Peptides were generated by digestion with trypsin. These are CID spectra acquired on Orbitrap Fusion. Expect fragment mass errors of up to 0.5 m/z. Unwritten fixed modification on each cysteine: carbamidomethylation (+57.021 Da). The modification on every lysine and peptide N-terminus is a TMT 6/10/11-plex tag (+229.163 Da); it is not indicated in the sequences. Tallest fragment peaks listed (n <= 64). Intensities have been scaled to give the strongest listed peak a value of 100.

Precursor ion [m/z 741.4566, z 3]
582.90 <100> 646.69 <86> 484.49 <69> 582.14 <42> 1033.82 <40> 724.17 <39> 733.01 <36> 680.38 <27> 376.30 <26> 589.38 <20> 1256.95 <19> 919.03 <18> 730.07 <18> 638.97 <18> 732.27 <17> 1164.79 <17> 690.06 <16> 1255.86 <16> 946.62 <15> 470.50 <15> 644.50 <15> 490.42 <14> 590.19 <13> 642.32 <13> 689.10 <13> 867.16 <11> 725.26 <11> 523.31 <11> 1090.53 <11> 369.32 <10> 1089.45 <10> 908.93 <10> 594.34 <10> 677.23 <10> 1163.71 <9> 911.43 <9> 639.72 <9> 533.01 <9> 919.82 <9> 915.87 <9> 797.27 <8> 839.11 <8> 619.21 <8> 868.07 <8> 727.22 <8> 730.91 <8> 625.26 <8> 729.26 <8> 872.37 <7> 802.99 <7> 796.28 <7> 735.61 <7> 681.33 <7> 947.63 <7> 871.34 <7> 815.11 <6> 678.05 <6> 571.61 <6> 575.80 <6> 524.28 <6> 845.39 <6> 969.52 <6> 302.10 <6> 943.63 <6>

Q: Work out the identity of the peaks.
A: y4 490.42 | y8 946.62 | y9 2+ 523.31 | y11 1255.86 | b2 644.50 | b5 2+ 484.49 | b6 2+ 533.01 | b7 2+ 589.38 | b8 2+ 638.97 | b12 2+ 867.16 | parent-H2O 3+ 735.61 | y8 M+1 947.63

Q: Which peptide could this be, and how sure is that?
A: GKPPEPLVTILETLTR (very high)

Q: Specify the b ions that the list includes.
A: b2, b5, b6, b7, b8 and b12.

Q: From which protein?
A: F-box domain-containing protein (PAPYR_2177, A0ABQ8UQY8), residues 2713 to 2728.